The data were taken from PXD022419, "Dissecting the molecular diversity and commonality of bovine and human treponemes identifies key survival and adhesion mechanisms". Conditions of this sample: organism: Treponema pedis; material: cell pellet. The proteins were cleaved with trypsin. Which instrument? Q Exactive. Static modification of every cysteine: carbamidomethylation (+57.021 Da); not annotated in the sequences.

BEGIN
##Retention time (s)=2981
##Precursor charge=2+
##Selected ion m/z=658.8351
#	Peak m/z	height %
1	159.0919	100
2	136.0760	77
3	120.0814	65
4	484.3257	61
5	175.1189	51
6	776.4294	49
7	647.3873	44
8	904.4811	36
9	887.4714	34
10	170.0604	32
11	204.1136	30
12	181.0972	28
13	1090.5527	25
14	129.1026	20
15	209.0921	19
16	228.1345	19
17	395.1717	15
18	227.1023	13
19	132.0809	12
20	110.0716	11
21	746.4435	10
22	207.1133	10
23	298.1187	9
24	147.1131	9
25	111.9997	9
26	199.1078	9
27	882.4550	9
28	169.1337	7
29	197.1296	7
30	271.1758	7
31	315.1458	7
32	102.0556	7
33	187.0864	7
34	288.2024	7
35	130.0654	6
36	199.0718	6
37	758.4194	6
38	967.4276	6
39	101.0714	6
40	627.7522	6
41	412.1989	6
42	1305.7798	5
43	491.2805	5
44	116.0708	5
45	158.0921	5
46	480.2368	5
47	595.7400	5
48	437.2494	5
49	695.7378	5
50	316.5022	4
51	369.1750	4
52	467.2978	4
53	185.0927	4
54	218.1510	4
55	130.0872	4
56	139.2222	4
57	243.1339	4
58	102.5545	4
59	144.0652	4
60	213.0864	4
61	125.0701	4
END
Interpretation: EPWQEYPVLR
Confidence in the match: firm, 99%
Mods: none; Molecular formula: C62H89N15O17; Mass error: -0.3 ppm; Bonds covered: 7 of 9; Protein match: AAA-ATPase-like domain-containing protein (TPE_2713, S5ZXF9); Neutral mass: 1315.656 Da
Fragment matches: Q immonium at 101.0714, a1 at 102.0556, Y immonium at 136.0760, y1-NH3 at 158.0921, W immonium at 159.0919, internal PV-CO at 169.1337, y1 at 175.1189, internal PV at 197.1296, a2 at 199.1078, b2-H2O at 209.0921, b2 at 227.1023, y2-NH3 at 271.1758, y2 at 288.2024, internal WQ at 315.1458, b3-H2O at 395.1717, internal PWQ at 412.1989, y4-NH3 at 467.2978, y4 at 484.3257, y5 at 647.3873, y6-H2O at 758.4194, y6 at 776.4294, y7 at 904.4811